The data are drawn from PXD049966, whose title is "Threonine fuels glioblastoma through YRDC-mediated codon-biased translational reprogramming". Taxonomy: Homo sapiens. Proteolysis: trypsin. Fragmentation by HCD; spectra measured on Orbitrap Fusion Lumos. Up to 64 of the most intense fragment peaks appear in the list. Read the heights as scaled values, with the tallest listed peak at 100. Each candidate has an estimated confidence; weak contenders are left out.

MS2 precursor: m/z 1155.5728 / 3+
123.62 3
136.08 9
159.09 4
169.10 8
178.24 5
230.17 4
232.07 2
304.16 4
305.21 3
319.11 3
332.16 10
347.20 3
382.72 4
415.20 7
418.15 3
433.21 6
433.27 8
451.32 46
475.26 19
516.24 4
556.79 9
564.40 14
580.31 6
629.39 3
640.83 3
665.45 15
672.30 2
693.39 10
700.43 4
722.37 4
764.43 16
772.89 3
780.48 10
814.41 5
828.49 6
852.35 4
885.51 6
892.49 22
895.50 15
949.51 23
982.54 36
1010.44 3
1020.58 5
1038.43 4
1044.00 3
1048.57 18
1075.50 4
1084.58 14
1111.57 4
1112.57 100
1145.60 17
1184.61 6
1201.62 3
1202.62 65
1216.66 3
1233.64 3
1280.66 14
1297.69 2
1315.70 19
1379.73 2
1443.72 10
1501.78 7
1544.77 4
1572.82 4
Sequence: (+304.21)-QM(+15.99)LAQGYPAYTTSC(+57.02)AWLGYSDDTLK(+304.21) (prob. 99%)
Modified residues: a TMTpro tag on the N-terminus, oxidation on M2, carbamidomethylation on C14 and a TMTpro tag on K25
Chemical formula: C142[13C]14H236N32[15N]4O48S2
Calculated monoisotopic mass: 3463.6925 Da
Mass error: +1.2 ppm
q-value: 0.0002
Protein's organism: Homo sapiens
Measured neutral mass: 3463.697 Da
Order taken from the database: P8-A9, T12-C14
Peaks accounted for: 136.08: immonium Y, 159.09: immonium W, 169.10: int PA, 232.07: int C(+57.02)A, 305.21: whole tag, 319.11: int SC(+57.02)A, 332.16: int YPA, 418.15: int C(+57.02)AW, 433.21: int PAYT, 433.27: b1, 451.32: y1, 564.40: y2, 580.31: b2, 629.39: b3-CH4SO, 665.45: y3, 693.39: b3, 700.43: b4-CH4SO, 764.43: b4, 780.48: y4, 828.49: b5-CH4SO, 885.51: b6-CH4SO, 892.49: b5, 895.50: y5, 949.51: b6, 982.54: y6, 1048.57: b7-CH4SO, 1084.58: a7, 1112.57: b7, 1145.60: y7, 1184.61: y8-H2O, 1202.62: y8, 1216.66: b9-CH4SO, 1280.66: b9, 1297.69: y9-H2O, 1315.70: y9, 1379.73: b10-CH4SO, 1443.72: b10, 1501.78: y10, 1544.77: b11, 1572.82: y11